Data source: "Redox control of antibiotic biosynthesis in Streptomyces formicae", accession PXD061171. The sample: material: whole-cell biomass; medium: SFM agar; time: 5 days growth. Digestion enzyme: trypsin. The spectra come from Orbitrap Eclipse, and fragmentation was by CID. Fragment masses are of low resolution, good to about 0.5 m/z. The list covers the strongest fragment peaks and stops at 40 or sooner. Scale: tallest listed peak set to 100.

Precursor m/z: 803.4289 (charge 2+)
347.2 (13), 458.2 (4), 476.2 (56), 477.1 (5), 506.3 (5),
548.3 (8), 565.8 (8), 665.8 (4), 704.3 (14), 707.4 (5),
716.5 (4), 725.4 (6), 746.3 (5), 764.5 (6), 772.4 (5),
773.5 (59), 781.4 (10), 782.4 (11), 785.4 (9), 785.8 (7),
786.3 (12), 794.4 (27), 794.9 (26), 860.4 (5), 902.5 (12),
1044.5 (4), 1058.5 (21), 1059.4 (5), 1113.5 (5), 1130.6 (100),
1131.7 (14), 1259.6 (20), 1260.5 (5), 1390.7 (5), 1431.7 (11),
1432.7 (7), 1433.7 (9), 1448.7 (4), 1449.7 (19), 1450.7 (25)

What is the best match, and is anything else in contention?
(tmtpro)-SRPQELDEATR 99%

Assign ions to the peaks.
b7 at 1130.6; b4 at 773.5; y4 at 476.2; precursor-H2O^2 at 794.4; y9 at 1058.5; b8 at 1259.6; y6 at 704.3; b7+i at 1131.7; y3 at 347.2; b5 at 902.5; b10 at 1431.7; b2 at 548.3; b7^2 at 565.8; b10+i at 1432.7; b8+i at 1260.5; b7-NH3 at 1113.5; y4+i at 477.1; y9+i at 1059.4; b10^2 at 716.5; y4-H2O at 458.2; b9^2 at 665.8

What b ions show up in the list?
b2, b4, b5, b7, b8, b9 and b10.

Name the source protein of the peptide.
Putative serine protease (KY5_1493, A0A291Q463), residues 142 to 152.

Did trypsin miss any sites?
No site was missed.

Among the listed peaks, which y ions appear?
y3, y4, y6 and y9.